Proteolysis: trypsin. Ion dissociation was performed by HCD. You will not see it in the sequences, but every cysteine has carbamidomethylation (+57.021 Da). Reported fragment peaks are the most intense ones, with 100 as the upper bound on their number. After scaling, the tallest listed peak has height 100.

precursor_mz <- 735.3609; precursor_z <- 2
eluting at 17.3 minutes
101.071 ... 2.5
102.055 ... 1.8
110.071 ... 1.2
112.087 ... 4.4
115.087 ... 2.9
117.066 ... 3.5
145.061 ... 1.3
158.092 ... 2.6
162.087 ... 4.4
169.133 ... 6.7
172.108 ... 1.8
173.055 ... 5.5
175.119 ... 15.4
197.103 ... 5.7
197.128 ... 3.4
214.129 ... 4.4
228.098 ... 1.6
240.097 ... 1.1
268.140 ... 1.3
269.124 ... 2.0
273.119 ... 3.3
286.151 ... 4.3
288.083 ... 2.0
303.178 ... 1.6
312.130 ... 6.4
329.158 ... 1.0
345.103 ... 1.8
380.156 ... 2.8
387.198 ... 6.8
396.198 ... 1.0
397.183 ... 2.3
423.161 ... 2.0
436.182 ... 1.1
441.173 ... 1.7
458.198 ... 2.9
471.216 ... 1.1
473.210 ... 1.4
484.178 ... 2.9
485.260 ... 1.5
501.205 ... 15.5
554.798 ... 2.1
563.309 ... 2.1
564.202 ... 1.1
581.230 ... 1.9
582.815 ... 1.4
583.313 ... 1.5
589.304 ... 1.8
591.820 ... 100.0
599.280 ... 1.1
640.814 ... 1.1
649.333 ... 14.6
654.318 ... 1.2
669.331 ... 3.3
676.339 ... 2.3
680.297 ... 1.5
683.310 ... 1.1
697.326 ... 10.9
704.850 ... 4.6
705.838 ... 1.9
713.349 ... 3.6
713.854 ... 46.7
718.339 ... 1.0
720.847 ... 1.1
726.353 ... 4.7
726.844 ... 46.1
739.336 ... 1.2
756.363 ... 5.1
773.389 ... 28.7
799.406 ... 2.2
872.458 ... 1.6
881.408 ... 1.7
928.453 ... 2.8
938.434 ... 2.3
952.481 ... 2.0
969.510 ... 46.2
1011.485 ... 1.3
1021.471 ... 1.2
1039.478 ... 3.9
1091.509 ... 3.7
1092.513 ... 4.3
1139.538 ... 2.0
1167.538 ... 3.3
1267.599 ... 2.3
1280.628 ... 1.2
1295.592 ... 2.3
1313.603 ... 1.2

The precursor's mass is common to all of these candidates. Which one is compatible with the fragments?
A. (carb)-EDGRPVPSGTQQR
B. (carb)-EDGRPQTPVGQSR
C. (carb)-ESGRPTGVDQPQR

(carb)-EDGRPVPSGTQQR, option A. Totals of matched b and y ions: 22 for A, 12 for B and 8 for C.

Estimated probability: 0.99
Labelled peaks: 101.071 -> immonium Q; 102.055 -> immonium E; 112.087 -> immonium R-NH3; 145.061 -> a1; 158.092 -> y1-NH3; 169.133 -> internal PV-CO; 173.055 -> b1; 175.119 -> y1; 197.128 -> internal PV; 214.129 -> internal GR; 286.151 -> y2-NH3; 288.083 -> b2; 303.178 -> y2; 329.158 -> internal DGR; 345.103 -> b3; 387.198 -> y7 2+; 471.216 -> internal PSGTQ; 473.210 -> a4; 484.178 -> b4-NH3; 485.260 -> y9 2+; 501.205 -> b4; 554.798 -> y10-NH3 2+; 563.309 -> y10 2+; 581.230 -> b5-NH3; 582.815 -> y11-H2O 2+; 583.313 -> y11-H2O 2+ iso1; 589.304 -> y5; 591.820 -> y11 2+; 599.280 -> internal PSGTQQ; 640.814 -> y12-NH3 2+; 649.333 -> y12 2+; 669.331 -> a6; 676.339 -> y6; 680.297 -> b6-NH3; 697.326 -> b6; 726.353 -> precursor-H2O 2+; 726.844 -> precursor-NH3 2+; 756.363 -> y7-NH3; 773.389 -> y7; 872.458 -> y8; 881.408 -> b8; 938.434 -> b9; 952.481 -> y9-NH3; 969.510 -> y9; 1011.485 -> a10; 1021.471 -> b10-H2O; 1039.478 -> b10; 1139.538 -> a11; 1167.538 -> b11; 1267.599 -> a12; 1280.628 -> y12-NH3; 1295.592 -> b12